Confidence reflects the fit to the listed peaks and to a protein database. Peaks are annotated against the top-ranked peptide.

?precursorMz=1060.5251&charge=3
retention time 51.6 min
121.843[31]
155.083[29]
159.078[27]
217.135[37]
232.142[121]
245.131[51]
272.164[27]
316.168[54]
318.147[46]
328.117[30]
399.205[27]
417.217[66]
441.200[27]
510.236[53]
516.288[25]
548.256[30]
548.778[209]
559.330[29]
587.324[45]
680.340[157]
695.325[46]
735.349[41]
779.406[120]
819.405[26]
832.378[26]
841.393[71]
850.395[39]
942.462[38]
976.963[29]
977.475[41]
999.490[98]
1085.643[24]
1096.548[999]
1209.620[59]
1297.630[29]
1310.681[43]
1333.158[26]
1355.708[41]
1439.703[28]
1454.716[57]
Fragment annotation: 1096.548 = y10, 548.778 = y10++, 680.340 = y6, 232.142 = y2, 779.406 = y7, 999.490 = y9, 417.217 = internal PFAT, 1209.620 = y11, 1454.716 = y26++, 316.168 = internal PFA, 510.236 = y4, 245.131 = internal PF, 318.147 = internal PGY, 695.325 = internal PFATMF, 587.324 = b6, 1310.681 = y12, 977.475 = b18-NH3++, 942.462 = y8, 217.135 = internal PF-CO, 548.256 = internal PFATM, 155.083 = internal PG, 559.330 = a6, 976.963 = b18-H2O++, 1439.703 = y13, 159.078 = b2, 272.164 = b3, 819.405 = b8, 516.288 = b5
Proposed peptide: TGLPFATMFMDKTALDETLPGYVGLYDGR (prob. 0.99)
Calculated monoisotopic mass: 3178.5355 Da; Mass error: +5.6 ppm; Share of listed intensity explained: 86%; Backbone bonds with an ion: 15 of 28; Protein match: Indole-3-pyruvate decarboxylase (C3Y92_12130, A0A4P6HMI1); Protein positions: 233-261; Order not shown by the fragments: T1-G2, P4-F5, T7-M8, F9-D16, G24-L25, Y26-D27, G28-R29

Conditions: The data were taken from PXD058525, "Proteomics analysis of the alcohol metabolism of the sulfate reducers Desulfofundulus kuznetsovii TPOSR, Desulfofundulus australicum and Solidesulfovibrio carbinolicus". Sample details: material: cells; genotype: wild type; treatment: electron donor: methanol; dose: 20 mM; medium: sulfate basal medium with cobalt and vitamin B12; time: mid-exponential phase. Protease: trypsin. Acquired on Orbitrap Exploris 480 with HCD.